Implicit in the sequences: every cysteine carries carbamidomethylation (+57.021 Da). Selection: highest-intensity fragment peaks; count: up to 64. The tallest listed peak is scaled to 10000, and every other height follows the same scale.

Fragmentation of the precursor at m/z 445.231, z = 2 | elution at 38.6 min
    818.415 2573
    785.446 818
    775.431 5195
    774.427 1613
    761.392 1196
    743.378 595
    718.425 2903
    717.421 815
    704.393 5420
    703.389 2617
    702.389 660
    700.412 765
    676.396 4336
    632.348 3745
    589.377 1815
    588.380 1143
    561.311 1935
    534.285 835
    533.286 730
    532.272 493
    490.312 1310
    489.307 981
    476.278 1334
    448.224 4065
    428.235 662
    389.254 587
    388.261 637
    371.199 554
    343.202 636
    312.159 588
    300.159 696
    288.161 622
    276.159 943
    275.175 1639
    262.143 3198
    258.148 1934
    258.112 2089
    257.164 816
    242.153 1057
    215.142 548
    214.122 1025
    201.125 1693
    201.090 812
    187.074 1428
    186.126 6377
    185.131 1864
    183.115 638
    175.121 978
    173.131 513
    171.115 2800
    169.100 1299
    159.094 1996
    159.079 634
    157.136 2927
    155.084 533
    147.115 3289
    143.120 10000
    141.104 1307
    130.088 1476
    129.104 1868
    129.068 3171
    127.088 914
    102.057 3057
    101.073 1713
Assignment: AGEALWDK, almost certain
PTMs: none | Chemical formula: C40H60N10O13 | Monoisotopic mass: 888.4341 Da | Matched intensity: 31% | From protein: Catabolite control protein A (ccpA, A0AAW9K3S8) | Protein positions: 228-235 | Taxon: Carnobacterium maltaromaticum | Measured neutral mass: 888.447 Da | Residues whose order the peaks leave open: none
Assignments: a2 101.073; E immonium 102.057; b2 129.068; y1-H2O 129.104; y1-NH3 130.088; y1 147.115; W immonium 159.094; b3 258.112; y2 262.143; internal-GEAL 371.199; y3 448.224; y4 561.311; y5 632.348; y6-H2O 743.378; y6 761.392; y7 818.415
Probable co-eluting peptide: GLEVTIQK, 2+, precursor 444.27. Ions: b2 171.115; y2 275.175; b3 300.159; y3 388.261; y4 489.307; y5 588.380; y6 717.421

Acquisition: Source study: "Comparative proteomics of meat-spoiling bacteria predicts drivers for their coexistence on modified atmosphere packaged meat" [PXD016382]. Experimental condition: material: bacterial cells; medium: meat simulation medium; time: exponential growth phase. enzyme=trypsin. For these measurements the instrument was Q Exactive HF-X and fragmentation was done by HCD.